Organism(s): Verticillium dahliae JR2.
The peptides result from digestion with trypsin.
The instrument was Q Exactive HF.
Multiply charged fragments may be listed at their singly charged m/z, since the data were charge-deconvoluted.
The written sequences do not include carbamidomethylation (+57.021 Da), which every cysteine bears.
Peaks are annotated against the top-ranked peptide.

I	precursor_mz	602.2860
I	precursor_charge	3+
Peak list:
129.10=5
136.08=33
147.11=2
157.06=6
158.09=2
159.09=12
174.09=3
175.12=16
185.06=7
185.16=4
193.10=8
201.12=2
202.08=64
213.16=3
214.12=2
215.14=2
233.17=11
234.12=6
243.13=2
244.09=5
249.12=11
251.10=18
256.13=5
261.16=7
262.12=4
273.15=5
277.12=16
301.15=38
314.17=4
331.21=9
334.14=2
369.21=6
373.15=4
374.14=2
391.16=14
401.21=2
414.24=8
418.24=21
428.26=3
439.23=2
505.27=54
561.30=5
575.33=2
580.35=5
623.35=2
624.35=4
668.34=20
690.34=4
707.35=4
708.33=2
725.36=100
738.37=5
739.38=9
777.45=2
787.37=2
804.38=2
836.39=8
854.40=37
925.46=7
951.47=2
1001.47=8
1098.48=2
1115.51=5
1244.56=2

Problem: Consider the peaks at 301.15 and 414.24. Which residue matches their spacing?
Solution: The two peaks differ by 113.09; this matches leucine or isoleucine (L/I), residue mass 113.08.

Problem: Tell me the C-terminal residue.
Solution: R, arginine.

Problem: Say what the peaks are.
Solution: 136.08: immonium Y; 158.09: y1-NH3; 174.09: a2; 175.12: y1; 185.06: b2-NH3; 185.16: VL-CO internal; 202.08: b2; 213.16: VL internal; 214.12: NV internal; 233.17: LF-CO internal; 234.12: NF-CO internal; 244.09: EN internal; 249.12: FE-CO internal; 251.10: YS internal; 261.16: LF internal; 262.12: NF internal; 273.15: a3; 277.12: FE internal; 301.15: b3; 331.21: y3; 334.14: FEG internal; 373.15: FEN-H2O internal; 391.16: FEN internal; 401.21: y4-NH3; 414.24: b4; 418.24: y4; 505.27: y5; 561.30: b5; 668.34: y6; 690.34: b6; 707.35: y7-H2O; 708.33: y7-NH3; 725.36: y7; 787.37: b7-NH3; 804.38: b7; 836.39: y8-H2O; 854.40: y8; 1001.47: y9; 1098.48: y10-NH3; 1115.51: y10; 1244.56: y11

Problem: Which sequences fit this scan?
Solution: SNVLFENFEGYSSGVR
Chance of being right: 99%
Not ruled out: -

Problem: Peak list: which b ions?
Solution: b2, b3, b4, b5, b6 and b7.

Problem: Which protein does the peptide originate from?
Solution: galacturonan 1,4-alpha-galacturonidase (BJF96_g3585, A0AA44WL13), residues 366 to 381; it is shared, with other genes numbering 1.

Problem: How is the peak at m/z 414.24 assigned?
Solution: m/z 414.24 represents b4, namely the first 4 residues (SNVL), charge 1+.

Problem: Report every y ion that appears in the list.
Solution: y1, y3, y4, y5, y6, y7, y8, y9, y10 and y11.